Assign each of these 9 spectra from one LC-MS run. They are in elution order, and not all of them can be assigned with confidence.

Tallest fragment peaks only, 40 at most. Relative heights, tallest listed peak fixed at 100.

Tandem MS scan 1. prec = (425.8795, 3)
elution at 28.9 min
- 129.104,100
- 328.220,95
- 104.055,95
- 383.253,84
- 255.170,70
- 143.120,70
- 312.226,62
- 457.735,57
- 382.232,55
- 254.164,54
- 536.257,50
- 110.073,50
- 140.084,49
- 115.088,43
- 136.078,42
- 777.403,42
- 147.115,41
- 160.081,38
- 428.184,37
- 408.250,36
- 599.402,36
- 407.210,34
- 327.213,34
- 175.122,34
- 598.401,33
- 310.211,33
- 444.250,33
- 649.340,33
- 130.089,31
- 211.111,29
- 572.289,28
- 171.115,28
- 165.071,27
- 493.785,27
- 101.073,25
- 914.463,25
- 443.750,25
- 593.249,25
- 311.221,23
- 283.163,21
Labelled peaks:
* 175.122 = y1 +R
* 407.210 = y3 +MT
* 536.257 = y4 +E
* 649.340 = y5 +I
* 777.403 = y6 +Q
* 914.463 = y7 +H
* 457.735 = y7^2
* 572.289 = y9^2 +TQ
* 101.073 = Q immonium
* 104.055 = M immonium
* 110.073 = H immonium
Top hit: MTQHQIEMTR as its M+1 isotope
Confidence: 0.99
Monoisotopic mass: 1273.5907 Da
Intensity explained: 27%
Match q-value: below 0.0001
Protein: 2-succinyl-5-enolpyruvyl-6-hydroxy-3-cyclohexene-1-carboxylate synthase (menD, A0A1D2LSD9)

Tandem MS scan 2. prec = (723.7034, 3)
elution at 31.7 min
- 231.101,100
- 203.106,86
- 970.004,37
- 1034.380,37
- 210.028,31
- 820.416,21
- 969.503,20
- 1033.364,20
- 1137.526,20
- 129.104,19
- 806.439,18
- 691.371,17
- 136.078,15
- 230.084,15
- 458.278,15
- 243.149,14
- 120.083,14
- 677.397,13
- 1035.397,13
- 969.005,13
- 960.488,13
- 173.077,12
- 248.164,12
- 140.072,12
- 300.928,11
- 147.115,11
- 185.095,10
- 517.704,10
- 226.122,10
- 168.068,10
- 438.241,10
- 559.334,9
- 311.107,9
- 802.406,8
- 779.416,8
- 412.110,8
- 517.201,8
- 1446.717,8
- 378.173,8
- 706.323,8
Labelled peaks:
* 147.115 = y1 +K
* 248.164 = y2 +T
* 677.397 = y7
* 806.439 = y8 +E
* 970.004 = y18^2
* 231.101 = b2 +TE
* 378.173 = b3 +F
* 129.104 = y1-H2O
* 203.106 = a2
* 120.083 = F immonium
Top hit: TEFTNKP[Oxidation]NTTNVESTGAITK
Confidence: 0.35
Next best: other (0.65)

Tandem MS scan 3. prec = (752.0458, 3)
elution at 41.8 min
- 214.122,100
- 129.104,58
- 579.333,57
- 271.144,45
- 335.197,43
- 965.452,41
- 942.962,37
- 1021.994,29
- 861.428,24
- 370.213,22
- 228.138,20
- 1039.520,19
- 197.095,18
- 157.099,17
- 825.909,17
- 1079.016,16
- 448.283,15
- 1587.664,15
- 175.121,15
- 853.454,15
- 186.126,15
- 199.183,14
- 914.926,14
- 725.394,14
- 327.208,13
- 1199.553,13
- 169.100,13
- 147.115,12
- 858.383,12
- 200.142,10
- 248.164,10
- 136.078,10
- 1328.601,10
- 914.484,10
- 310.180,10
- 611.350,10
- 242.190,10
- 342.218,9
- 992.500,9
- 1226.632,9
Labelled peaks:
* 147.115 = y1 +K
* 310.180 = y2 +Y
* 1226.632 = y11
* 825.909 = y15^2
* 861.428 = y16^2 +A
* 942.962 = y17^2 +Y
* 157.099 = b1 +[Carbamyl]-L
* 271.144 = b2 +N
* 370.213 = b3 +V
* 129.104 = a1
* 342.218 = a3
* 136.078 = Y immonium
Top hit: [Carbamyl]-LNVYAGTEHPHAAQSPVEYK
Confidence: 0.35
Next best: other (0.65)

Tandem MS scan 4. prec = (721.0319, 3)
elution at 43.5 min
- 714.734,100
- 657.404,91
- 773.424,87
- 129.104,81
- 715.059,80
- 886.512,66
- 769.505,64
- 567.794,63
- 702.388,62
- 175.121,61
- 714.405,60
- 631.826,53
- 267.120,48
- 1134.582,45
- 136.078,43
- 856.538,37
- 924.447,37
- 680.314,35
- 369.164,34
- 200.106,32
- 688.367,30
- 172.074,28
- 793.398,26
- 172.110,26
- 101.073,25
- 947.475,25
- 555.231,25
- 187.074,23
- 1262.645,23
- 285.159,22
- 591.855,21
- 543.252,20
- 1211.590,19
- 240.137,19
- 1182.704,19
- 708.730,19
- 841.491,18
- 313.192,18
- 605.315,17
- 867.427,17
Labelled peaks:
* 175.121 = y1 +R
* 543.252 = y4 +C[Carbamidomethyl]AH
* 680.314 = y5 +H
* 793.398 = y6 +L
* 924.447 = y7 +M
* 1134.582 = y9 +PL
* 567.794 = y9^2
* 1262.645 = y11 +GA
* 631.826 = y11^2
* 688.367 = y12^2 +I
* 200.106 = b2 +QA
* 313.192 = b3 +I
* 101.073 = a1
* 172.110 = a2
Top hit: QAIDNNEIGAPLMLHC[Carbamidomethyl]AHR as its M+1 isotope
Confidence: 0.75
Next best: QAIDNN[Deamidated]EIGAPLMLHC[Carbamidomethyl]AHR (0.15); QAIDN[Deamidated]NEIGAPLMLHC[Carbamidomethyl]AHR (0.10)
Protein: Inositol 2-dehydrogenase/D-chiro-inositol 3-dehydrogenase (iolG, A0A2X0QQ73)

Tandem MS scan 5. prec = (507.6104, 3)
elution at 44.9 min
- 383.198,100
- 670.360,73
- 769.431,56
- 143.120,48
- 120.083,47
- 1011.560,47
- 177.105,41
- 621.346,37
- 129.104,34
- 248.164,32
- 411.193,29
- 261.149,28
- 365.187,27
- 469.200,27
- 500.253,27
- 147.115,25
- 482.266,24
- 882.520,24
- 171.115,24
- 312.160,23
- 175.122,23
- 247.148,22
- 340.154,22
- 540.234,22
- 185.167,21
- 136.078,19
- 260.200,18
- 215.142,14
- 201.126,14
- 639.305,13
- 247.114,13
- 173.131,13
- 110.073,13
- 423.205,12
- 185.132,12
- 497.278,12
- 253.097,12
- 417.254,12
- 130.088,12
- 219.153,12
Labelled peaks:
* 147.115 = y1 +K
* 248.164 = y2 +T
* 500.253 = y4 +HD
* 670.360 = y6 +GI
* 769.431 = y7 +V
* 882.520 = y8 +I
* 1011.560 = y9 +E
* 171.115 = b2 +VA
* 639.305 = b6
* 129.104 = y1-H2O
* 130.088 = y1-NH3
* 497.278 = y9-H2O^2
* 143.120 = a2
* 340.154 = internal-D[Dehydrated]EI
* 411.193 = internal-AD[Dehydrated]EI
* 423.205 = internal-GIHD
* 469.200 = internal-D[Dehydrated]EIE
* 110.073 = H immonium
Top hit: VAD[Dehydrated]EIEIVGIHDTK
Confidence: 0.50
Next best: VADE[Dehydrated]IEIVGIHDTK (0.25); VADEIE[Dehydrated]IVGIHDTK (0.15)
Protein: Elongation factor Tu (tuf, A0A1D2KGU1)

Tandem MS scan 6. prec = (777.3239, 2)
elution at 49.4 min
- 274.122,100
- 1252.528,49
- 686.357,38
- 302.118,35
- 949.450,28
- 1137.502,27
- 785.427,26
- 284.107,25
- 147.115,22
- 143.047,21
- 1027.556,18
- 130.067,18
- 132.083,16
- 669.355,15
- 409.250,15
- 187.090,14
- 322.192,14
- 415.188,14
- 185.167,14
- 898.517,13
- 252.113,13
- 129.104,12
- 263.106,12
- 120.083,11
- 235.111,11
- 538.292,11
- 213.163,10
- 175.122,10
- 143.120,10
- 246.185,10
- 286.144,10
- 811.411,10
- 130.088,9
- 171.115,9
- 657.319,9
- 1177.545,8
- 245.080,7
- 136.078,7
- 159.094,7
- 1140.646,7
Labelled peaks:
* 147.115 = y1 +K
* 246.185 = y2 +V
* 409.250 = y3 +Y
* 538.292 = y4 +E
* 811.411 = y6 +SW
* 1137.502 = y10
* 1252.528 = y11 +D
* 302.118 = b2 +DW
* 129.104 = y1-H2O
* 130.088 = y1-NH3
* 284.107 = b2-H2O
* 274.122 = a2
* 136.078 = Y immonium
* 159.094 = W immonium
Top hit: DWDGN[Ammonia-loss]GDSWEYVK
Confidence: 0.70
Next best: other (0.30)

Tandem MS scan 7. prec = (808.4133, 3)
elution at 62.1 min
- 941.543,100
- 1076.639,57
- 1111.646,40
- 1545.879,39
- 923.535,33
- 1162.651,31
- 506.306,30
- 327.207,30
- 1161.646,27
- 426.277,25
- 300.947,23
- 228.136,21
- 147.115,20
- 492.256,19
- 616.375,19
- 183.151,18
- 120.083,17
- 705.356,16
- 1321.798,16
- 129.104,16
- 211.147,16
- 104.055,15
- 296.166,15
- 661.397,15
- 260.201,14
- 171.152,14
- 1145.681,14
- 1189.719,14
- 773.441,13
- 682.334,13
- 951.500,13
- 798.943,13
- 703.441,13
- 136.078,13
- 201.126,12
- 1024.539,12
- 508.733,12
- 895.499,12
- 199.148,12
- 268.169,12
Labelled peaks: no assignments
Top hit: none found

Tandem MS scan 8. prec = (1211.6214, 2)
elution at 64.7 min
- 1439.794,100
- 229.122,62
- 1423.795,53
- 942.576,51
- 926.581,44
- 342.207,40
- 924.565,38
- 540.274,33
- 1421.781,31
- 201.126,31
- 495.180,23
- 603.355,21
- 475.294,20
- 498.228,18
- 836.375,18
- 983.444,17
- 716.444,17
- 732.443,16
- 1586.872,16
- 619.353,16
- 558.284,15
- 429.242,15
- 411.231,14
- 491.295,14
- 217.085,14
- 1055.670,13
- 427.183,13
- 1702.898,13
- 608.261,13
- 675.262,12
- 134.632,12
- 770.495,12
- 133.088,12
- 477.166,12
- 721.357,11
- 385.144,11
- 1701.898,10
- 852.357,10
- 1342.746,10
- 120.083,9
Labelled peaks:
* 475.294 = y5
* 603.355 = y6 +Q
* 716.444 = y7 +I
* 942.576 = y9 +P[Oxidation]I
* 1055.670 = y10 +I
* 1342.746 = y13 +GDD
* 1439.794 = y14 +P
* 1586.872 = y15 +F
* 1701.898 = y16 +D
* 229.122 = b2 +DL
* 342.207 = b3 +L
* 429.242 = b4 +S
* 558.284 = b5 +E
* 721.357 = b6 +Y
* 836.375 = b7 +D
* 983.444 = b8 +F
* 924.565 = y9-H2O
* 1421.781 = y14-H2O
* 411.231 = b4-H2O
* 540.274 = b5-H2O
* 201.126 = a2
* 217.085 = internal-SE
* 385.144 = internal-PGDD
* 495.180 = internal-SEYD
* 498.228 = internal-PGDDI
* 120.083 = F immonium
* 1702.898 = y16+i
Top hit: DLLSEYDFPGDDIP[Oxidation]IIQGSALK
Confidence: 0.65
Next best: other (0.35)

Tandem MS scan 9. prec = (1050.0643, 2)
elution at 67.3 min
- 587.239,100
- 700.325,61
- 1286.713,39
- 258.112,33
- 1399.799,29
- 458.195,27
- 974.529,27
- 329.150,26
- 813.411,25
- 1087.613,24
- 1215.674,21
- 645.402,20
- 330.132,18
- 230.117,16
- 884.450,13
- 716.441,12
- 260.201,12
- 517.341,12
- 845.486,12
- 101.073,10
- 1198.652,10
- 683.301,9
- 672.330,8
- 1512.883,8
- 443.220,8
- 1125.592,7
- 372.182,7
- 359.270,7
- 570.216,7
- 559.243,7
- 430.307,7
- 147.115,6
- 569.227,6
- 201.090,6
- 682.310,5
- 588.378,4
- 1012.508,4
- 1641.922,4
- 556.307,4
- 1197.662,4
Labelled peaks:
* 147.115 = y1 +K
* 260.201 = y2 +I
* 359.270 = y3 +V
* 430.307 = y4 +A
* 517.341 = y5 +S
* 588.378 = y6 +A
* 645.402 = y7 +G
* 716.441 = y8 +A
* 845.486 = y9 +E
* 974.529 = y10 +E
* 1087.613 = y11 +L
* 1215.674 = y12 +Q
* 1286.713 = y13 +A
* 1399.799 = y14 +L
* 1512.883 = y15 +I
* 1641.922 = y16 +E
* 258.112 = b2 +[Carbamidomethyl]-AE
* 329.150 = b3 +A
* 458.195 = b4 +E
* 587.239 = b5 +E
* 700.325 = b6 +I
* 813.411 = b7 +L
* 884.450 = b8 +A
* 1012.508 = b9 +Q
* 1125.592 = b10 +L
* 1197.662 = y12-H2O
* 1198.652 = y12-NH3
* 569.227 = b5-H2O
* 682.310 = b6-H2O
* 101.073 = a1
* 230.117 = a2
* 559.243 = a5
* 672.330 = a6
* 201.090 = internal-EA
* 330.132 = internal-EAE
* 372.182 = internal-EEI
* 443.220 = internal-AEEI
Top hit: [Carbamidomethyl]-AEAEEILAQLEEAGASAVIK
Confidence: 0.60
Next best: AE[Carbamidomethyl]AEEILAQLEEAGASAVIK (0.10); other (0.30)

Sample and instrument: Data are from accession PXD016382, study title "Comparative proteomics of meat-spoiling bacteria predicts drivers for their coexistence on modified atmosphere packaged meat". Conditions of this sample: material: bacterial cells; medium: meat simulation medium; time: exponential growth phase. The proteins were cleaved with trypsin. The instrument in this experiment was Q Exactive HF-X; ions were fragmented by HCD.